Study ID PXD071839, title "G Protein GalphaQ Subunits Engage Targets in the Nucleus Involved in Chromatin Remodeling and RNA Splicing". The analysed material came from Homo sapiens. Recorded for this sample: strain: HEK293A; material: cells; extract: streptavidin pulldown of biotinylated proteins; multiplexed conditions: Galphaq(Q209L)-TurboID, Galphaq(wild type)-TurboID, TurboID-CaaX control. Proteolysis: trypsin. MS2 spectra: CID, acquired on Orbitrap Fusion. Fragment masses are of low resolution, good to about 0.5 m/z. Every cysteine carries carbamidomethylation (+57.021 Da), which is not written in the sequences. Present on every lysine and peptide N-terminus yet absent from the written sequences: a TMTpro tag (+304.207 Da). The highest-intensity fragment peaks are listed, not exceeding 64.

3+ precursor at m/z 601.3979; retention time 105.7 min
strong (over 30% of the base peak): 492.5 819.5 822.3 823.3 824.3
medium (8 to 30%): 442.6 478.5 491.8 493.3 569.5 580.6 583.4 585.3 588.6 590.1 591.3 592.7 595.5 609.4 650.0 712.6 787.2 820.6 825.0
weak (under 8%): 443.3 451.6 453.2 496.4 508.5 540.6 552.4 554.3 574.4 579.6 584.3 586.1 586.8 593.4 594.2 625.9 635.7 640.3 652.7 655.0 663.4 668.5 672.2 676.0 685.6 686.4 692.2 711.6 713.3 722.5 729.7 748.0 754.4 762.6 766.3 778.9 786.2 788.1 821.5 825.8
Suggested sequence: FKVPLGTK, probability 98%
PTMs: only the fixed ones | Formula: C67[13C]21H147N13[15N]6O19 | Precursor error: +4.0 ppm | Intensity explained: 26% | From protein: RB1-inducible coiled-coil protein 1 (RB1CC1, Q8TDY2) | Protein's organism: Homo sapiens
Annotation: 492.5 [b3++], 552.4 [y2], 588.6 [b5-H2O++], 595.5 [precursor-H2O+++], 609.4 [y3], 722.5 [y4], 819.5 [y5], 820.6 [y5 isotope]